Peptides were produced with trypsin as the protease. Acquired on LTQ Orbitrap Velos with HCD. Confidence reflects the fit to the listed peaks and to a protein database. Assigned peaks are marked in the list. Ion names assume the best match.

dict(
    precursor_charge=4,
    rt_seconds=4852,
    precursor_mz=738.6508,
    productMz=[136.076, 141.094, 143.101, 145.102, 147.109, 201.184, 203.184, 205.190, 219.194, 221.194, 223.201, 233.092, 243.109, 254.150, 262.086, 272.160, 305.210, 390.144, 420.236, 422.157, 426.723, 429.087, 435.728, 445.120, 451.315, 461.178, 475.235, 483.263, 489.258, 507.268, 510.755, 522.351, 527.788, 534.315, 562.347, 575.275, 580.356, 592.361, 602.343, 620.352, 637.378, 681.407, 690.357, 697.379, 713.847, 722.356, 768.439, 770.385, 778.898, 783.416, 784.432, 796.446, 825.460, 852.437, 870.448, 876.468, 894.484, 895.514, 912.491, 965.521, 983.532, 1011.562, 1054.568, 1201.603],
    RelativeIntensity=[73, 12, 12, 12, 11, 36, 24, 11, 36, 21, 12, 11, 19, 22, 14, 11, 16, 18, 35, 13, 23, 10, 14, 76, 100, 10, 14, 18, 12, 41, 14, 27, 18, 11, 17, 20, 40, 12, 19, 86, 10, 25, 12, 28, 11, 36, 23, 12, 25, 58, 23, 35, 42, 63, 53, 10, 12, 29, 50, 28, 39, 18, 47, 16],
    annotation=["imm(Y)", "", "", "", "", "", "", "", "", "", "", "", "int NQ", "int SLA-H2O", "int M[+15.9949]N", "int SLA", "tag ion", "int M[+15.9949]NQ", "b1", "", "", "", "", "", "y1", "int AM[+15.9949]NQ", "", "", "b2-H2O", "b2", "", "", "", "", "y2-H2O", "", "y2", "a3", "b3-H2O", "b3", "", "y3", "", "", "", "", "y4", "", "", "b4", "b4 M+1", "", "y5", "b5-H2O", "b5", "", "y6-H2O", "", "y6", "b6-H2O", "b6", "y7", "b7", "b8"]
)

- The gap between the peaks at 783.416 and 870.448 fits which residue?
  Gap of 87.032 observed, consistent with residue mass 87.032 for serine (S).

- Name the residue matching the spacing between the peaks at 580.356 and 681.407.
  They sit 101.051 apart, and that matches threonine (T) (residue mass 101.048).

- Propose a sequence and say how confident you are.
  [+304.2054]-DSIYSLAM[+15.9949]NQLGTIIVSGSTEK[+304.2054]
How sure: 0.99

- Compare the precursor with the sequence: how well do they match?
  Error in ppm: -1.4 (calculated m/z 738.6518).

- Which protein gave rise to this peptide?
  WD repeat-containing protein 48 (Wdr48, A6I3Y0, Rattus norvegicus), residues 169 to 190.

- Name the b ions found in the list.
  b1, b2, b3, b4, b5, b6, b7 and b8.

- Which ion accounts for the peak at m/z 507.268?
  The ion b2 accounts for m/z 507.268: the first 2 residues (DS), charge 1+.